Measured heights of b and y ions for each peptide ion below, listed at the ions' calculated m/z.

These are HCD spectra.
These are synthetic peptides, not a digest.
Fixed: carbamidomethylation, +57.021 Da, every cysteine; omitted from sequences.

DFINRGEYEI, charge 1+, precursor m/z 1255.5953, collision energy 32
263.103 25 b2
376.187 8 b3
490.230 6 b4
646.331 24 b5
832.395 18 b7
880.416 6 y7
1124.501 23 b9
1140.568 100 y9

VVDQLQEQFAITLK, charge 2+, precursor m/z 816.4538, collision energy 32
147.113 32 y1
199.144 82 b2
260.197 28 y2
314.171 29 b3
361.245 97 y3
442.230 37 b4
474.329 42 y4
539.301 2 y9++
545.366 42 y5
555.314 22 b5
683.372 5 b6
692.434 43 y6
812.415 6 b7
820.493 38 y7
940.473 6 b8
949.535 82 y8
1077.594 100 y9
1158.579 4 b10
1190.678 62 y10
1318.737 10 y11
1433.763 41 y12

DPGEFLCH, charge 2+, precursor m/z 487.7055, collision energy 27
156.077 36 y1
213.087 30 b2
270.108 21 b3
288.634 3 y4++
316.107 32 y2
353.155 1 y5++
381.666 1 y6++
399.151 25 b4
429.191 33 y3
430.192 100 y7++
546.219 7 b5
576.260 52 y4
659.304 4 b6
705.302 15 y5
762.324 64 y6
819.334 3 b7
859.377 2 y7

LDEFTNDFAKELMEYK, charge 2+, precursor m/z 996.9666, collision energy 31
147.113 35 y1
229.118 66 b2
310.176 100 y2
358.161 74 b3
439.219 22 y3
505.229 11 b4
570.259 32 y4
683.343 21 y5
694.332 4 y11++
744.856 19 y12++
812.386 27 y6
818.390 20 y13++
835.347 5 b7
882.911 21 y14++
940.481 23 y7
1011.518 26 y8
1053.452 7 b9
1158.586 26 y9
1273.613 15 y10
1310.590 11 b11
1387.656 22 y11
1423.674 6 b12
1488.704 20 y12

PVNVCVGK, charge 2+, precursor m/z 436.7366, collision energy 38
147.113 67 y1
197.128 56 b2
204.134 82 y2
303.203 57 y3
311.171 52 b3
410.240 21 b4
463.233 100 y4
562.302 27 y5
570.270 9 b5
676.345 68 y6
775.413 45 y7

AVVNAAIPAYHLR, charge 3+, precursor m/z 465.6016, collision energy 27
171.113 26 b2
175.119 2 y1
270.181 4 b3
288.203 1 y2
294.666 1 y4++
330.185 1 y5++
378.711 50 y6++
384.224 1 b4
425.262 4 y3
435.253 7 y7++
455.261 2 b5
470.772 2 y8++
506.290 3 y9++
526.298 1 b6
563.312 2 y10++
588.325 5 y4
612.846 2 y11++
639.382 1 b7
659.362 5 y5
756.415 100 y6
869.499 10 y7
940.536 7 y8
1011.573 4 y9
1125.616 1 y10

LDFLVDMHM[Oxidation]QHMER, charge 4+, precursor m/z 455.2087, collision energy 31
175.119 30 y1
229.118 48 b2
304.162 12 y2
372.490 12 y8+++
376.187 19 b3
424.181 4 y6++
435.202 15 y3
443.855 13 y10+++
481.549 10 y11+++
492.711 42 y7++
558.231 49 y8++
572.261 21 y4
615.744 63 y9++
665.279 100 y10++
700.320 26 y5
721.820 39 y11++
847.355 18 y6
984.414 5 y7

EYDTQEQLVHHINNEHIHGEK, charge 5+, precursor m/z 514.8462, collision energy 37
147.113 58 y1
276.155 4 y2
292.164 6 y5++
333.177 75 y3
360.693 15 y6++
443.222 24 y11+++
470.236 100 y4
482.236 19 y8++
488.908 43 y12+++
521.931 6 y13+++
539.257 19 y9++
559.625 13 y14+++
583.320 44 y5
595.799 31 y10++
664.329 88 y11++
720.379 36 y6
732.858 41 y12++
782.392 18 y13++
849.421 5 y7
963.464 7 y8
1077.507 35 y9
1190.591 25 y10
1327.650 4 y11

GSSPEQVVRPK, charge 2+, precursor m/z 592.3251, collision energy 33
145.061 3 b2
147.113 1 y1
244.166 18 y2
363.735 3 y6++
400.267 24 y3
428.256 4 y7++
458.188 1 b5
476.782 100 y8++
499.335 41 y4
520.298 28 y9++
563.814 2 y10++
586.247 1 b6
598.404 42 y5
685.315 1 b7
726.462 69 y6
784.384 1 b8
855.505 41 y7
940.485 9 b9
952.557 59 y8
1039.589 6 y9